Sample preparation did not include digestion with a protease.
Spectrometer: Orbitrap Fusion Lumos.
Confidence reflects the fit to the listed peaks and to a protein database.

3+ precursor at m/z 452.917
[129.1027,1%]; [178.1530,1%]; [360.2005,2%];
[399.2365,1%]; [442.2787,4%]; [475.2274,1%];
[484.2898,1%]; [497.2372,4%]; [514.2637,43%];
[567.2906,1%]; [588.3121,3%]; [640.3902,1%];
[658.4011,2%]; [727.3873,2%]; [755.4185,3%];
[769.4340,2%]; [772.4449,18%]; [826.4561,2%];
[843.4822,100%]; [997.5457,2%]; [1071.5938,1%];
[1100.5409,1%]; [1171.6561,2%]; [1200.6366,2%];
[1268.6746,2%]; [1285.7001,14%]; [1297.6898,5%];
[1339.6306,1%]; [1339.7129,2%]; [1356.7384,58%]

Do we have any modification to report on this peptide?
No modification to report.

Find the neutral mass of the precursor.
Taking the proton mass 1.00728 off the m/z and then multiplying by 3 gives 1355.729 Da.

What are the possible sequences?
REIDVRIDRNA
Est. probability: 90%
Could also be: REIDVRLDRNA 10%

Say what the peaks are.
  843.48 y7
  1356.74 parent
  514.26 b4
  497.24 b4-17
  588.31 y5
  826.46 y7-17
  727.39 y6-17
  360.20 y3
  997.55 b8
  769.43 b6
  1200.64 y10
  475.23 y4
  484.29 int(IDVR)
  1071.59 y9
  399.24 b3

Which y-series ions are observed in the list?
y3, y4, y5, y7, y9 and y10.